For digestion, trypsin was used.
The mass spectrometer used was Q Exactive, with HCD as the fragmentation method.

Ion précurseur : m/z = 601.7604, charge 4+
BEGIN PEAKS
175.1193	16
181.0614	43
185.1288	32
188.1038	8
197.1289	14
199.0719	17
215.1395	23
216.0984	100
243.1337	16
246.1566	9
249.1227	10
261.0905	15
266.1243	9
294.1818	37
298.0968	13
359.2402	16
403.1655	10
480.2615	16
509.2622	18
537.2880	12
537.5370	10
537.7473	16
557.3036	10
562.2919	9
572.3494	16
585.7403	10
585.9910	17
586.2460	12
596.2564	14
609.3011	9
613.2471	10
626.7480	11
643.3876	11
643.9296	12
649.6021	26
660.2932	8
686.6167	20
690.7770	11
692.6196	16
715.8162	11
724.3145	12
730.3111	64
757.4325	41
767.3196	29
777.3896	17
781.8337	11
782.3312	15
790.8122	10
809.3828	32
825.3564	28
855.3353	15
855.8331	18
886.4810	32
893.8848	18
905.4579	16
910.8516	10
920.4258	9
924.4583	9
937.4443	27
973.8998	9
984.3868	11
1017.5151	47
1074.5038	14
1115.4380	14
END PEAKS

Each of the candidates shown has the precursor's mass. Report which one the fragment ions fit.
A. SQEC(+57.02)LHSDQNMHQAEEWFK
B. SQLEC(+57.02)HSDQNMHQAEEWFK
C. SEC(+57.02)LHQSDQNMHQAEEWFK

Candidate B. Matched b and y fragment ions: 15 for A, 18 for B and 11 for C.

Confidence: secure
What each peak is: 294.1818 y2+, 480.2615 y3+, 609.3011 y4+, 809.3828 y6+, 937.4443 y7+, 1074.5038 y8+, 537.7473 y8++, 660.2932 y10++, 724.3145 y11++, 781.8337 y12++, 825.3564 y13++, 893.8848 y14++, 596.2564 y14+++, 973.8998 y15++, 649.6021 y15+++, 692.6196 y16+++, 730.3111 y17+++, 216.0984 b2+, 920.4258 y7-NH3+, 715.8162 y11-NH3++, 199.0719 b2-NH3+, 188.1038 a2+, 215.1395 LE-CO internal, 243.1337 LE internal, 266.1243 HQ internal, 298.0968 C(+57.02)H internal, 403.1655 LEC(+57.02) internal, 782.3312 y12++ iso1